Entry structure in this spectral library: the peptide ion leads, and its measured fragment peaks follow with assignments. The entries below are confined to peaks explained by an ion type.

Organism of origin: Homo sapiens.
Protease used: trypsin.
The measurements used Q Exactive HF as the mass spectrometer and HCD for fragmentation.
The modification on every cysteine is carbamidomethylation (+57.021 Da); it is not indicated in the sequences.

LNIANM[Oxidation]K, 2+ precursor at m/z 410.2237
84.081 10.6% immonium K-NH3
86.097 100.0% immonium L/I
87.055 3.7% immonium N
129.102 13.6% y1-H2O
130.087 6.6% y1-NH3
147.113 6.2% y1
200.140 5.3% a2
211.107 8.8% b2-NH3
228.134 19.7% b2
294.145 3.6% y2
408.191 6.6% y3
479.228 11.5% y4
528.311 5.8% y5-CH4SO
592.307 5.7% y5
ID confidence: 99%

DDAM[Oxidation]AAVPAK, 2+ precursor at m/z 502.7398
70.066 39.7% immonium P
72.081 49.6% immonium V
84.081 45.5% immonium K-NH3
88.040 15.1% a1
129.102 53.4% y1-H2O
130.086 21.6% y1-NH3
147.113 70.0% y1
203.066 9.6% a2
218.150 10.6% y2
231.060 32.1% b2
242.150 5.9% int. AAV
290.118 7.1% int. AM[Oxidation]A
302.098 23.6% b3
315.202 100.0% y3
414.270 8.6% y4
449.135 6.5% b4
485.309 13.8% y5
556.344 29.6% y6
ID confidence: 99%

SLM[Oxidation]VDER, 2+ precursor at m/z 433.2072
72.082 19.5% immonium V
84.045 9.9% immonium E-H2O
86.097 51.7% immonium L/I
88.040 3.1% immonium D
102.055 7.0% immonium E
158.093 3.9% y1-NH3
173.128 100.0% a2
175.119 16.7% y1
201.123 16.9% b2
287.135 3.4% y2-NH3
304.162 41.8% y2
320.161 3.7% a3
419.187 7.9% y3
518.253 13.7% y4
601.292 25.9% y5-CH4SO
665.288 18.3% y5
ID confidence: 99%

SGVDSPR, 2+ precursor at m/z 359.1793
60.045 24.2% a1
70.066 13.8% immonium P
72.081 100.0% immonium V
112.087 4.1% immonium R-NH3
117.066 10.7% a2
145.060 14.3% b2
175.119 34.2% y1
226.119 5.2% b3-H2O
244.129 4.9% b3
255.145 9.2% y2-NH3
272.171 4.8% y2
474.229 50.7% y4
573.296 9.7% y5
630.317 8.2% y6
ID confidence: 95%